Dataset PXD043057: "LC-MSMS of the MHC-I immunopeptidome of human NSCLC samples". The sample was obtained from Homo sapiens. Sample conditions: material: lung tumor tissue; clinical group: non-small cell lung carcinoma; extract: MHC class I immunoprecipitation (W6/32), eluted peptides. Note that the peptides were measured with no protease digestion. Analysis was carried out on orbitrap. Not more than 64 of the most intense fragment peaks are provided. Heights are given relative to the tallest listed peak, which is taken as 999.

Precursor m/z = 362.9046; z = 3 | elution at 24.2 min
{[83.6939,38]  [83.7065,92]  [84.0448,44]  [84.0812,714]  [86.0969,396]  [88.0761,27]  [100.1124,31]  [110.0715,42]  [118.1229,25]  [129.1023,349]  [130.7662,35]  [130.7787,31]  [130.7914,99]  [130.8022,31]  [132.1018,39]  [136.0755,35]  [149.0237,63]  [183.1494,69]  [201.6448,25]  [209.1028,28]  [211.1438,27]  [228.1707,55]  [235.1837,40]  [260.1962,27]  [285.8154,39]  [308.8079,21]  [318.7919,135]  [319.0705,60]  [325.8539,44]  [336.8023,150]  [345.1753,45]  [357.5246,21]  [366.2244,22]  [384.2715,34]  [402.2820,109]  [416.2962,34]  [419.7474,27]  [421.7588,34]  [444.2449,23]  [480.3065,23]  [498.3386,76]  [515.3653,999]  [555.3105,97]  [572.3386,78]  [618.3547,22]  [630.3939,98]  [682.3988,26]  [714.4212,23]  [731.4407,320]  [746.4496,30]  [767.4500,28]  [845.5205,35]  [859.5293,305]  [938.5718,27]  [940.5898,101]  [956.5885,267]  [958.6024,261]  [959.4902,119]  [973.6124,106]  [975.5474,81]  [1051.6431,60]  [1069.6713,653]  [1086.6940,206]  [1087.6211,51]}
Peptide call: KVKTDVRKL
Confidence in the match: 99%
Modified residues: none; Calculated mass: 1085.6921 Da; Precursor mass error: -0.1 ppm; Intensity explained: 56%; Bonds covered: 8 of 8; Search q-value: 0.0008; From protein: Catenin delta-1 (CTNND1, O60716); Protein positions: 399-407; Precursor neutral mass: 1085.692 Da; Order taken from the database: none
What each peak is:
{[83.6939,38][?]  [83.7065,92][?]  [84.0448,44][?]  [84.0812,714][K-NH3 immonium]  [86.0969,396][L/I immonium]  [88.0761,27][?]  [100.1124,31][?]  [110.0715,42][?]  [118.1229,25][?]  [129.1023,349][?]  [130.7662,35][?]  [130.7787,31][?]  [130.7914,99][?]  [130.8022,31][?]  [132.1018,39][y1]  [136.0755,35][?]  [149.0237,63][?]  [183.1494,69][?]  [201.6448,25][?]  [209.1028,28][?]  [211.1438,27][b2-NH3]  [228.1707,55][b2]  [235.1837,40][?]  [260.1962,27][y2]  [285.8154,39][?]  [308.8079,21][?]  [318.7919,135][?]  [319.0705,60][?]  [325.8539,44][?]  [336.8023,150][?]  [345.1753,45][int. KTD]  [357.5246,21][?]  [366.2244,22][y6^2+]  [384.2715,34][int. VRK]  [402.2820,109][?]  [416.2962,34][y3]  [419.7474,27][?]  [421.7588,34][y7-NH3^2+]  [444.2449,23][int. VKTD]  [480.3065,23][?]  [498.3386,76][y4-NH3]  [515.3653,999][y4]  [555.3105,97][b5-NH3]  [572.3386,78][b5]  [618.3547,22][?]  [630.3939,98][y5]  [682.3988,26][?]  [714.4212,23][y6-NH3]  [731.4407,320][y6]  [746.4496,30][?]  [767.4500,28][?]  [845.5205,35][?]  [859.5293,305][y7]  [938.5718,27][b8-NH3]  [940.5898,101][y8-H2O]  [956.5885,267][?]  [958.6024,261][y8]  [959.4902,119][?]  [973.6124,106][?]  [975.5474,81][?]  [1051.6431,60][?]  [1069.6713,653][?]  [1086.6940,206][precursor]  [1087.6211,51][?]}